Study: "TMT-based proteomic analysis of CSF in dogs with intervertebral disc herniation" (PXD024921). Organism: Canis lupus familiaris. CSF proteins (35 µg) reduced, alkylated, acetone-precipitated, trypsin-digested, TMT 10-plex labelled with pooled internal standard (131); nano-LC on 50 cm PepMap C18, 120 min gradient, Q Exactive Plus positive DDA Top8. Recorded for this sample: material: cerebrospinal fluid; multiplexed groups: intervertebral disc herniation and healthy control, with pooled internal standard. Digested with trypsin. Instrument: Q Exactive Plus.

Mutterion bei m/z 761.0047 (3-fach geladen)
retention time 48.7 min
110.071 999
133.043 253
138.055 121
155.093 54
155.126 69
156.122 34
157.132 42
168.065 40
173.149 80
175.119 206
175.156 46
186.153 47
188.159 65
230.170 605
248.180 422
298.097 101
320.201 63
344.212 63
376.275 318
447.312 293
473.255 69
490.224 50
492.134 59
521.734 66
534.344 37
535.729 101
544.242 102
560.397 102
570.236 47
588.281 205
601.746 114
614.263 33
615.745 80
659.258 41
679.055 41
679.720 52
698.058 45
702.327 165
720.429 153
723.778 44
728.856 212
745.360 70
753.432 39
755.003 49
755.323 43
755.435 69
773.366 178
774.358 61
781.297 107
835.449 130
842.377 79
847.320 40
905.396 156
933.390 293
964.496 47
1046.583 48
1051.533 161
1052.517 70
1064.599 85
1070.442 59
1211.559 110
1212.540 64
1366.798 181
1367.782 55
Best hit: (+229.16)-NEDNAC(+57.02)HC(+57.02)SEDC(+57.02)LAK(+229.16) 99%
PTMs: a TMT 6/10/11-plex tag on the N-terminus, carbamidomethylation on C6, carbamidomethylation on C8, carbamidomethylation on C12 and a TMT 6/10/11-plex tag on K15; Molecular formula: C84[13C]8H147N25[15N]2O34S3; Monoisotopic mass: 2279.9975 Da; Mass error: -2.3 ppm; Matched intensity: 62%; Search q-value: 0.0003; From protein: Autotaxin (ENPP2, A0A8C0YTW1); Protein positions: 208-222; Organism: Canis lupus; Precursor neutral mass: 2279.992 Da; Order not fixed by the main ion series: none
Peak annotations: 110.071 immonium H, 133.043 immonium C(cam), 230.170 intact tag, 298.097 int C(+57.02)H, 344.212 b1, 376.275 y1, 447.312 y2, 473.255 b2, 535.729 b7^2, 560.397 y3, 588.281 b3, 615.745 b8^2, 659.258 b9^2, 702.327 b4, 720.429 y4, 723.778 b10^2, 755.003 precursor-18^3, 755.323 precursor-17^3, 773.366 b5, 781.297 b11^2, 835.449 y5, 905.396 a6, 933.390 b6, 964.496 y6, 1051.533 y7, 1070.442 b7, 1211.559 y8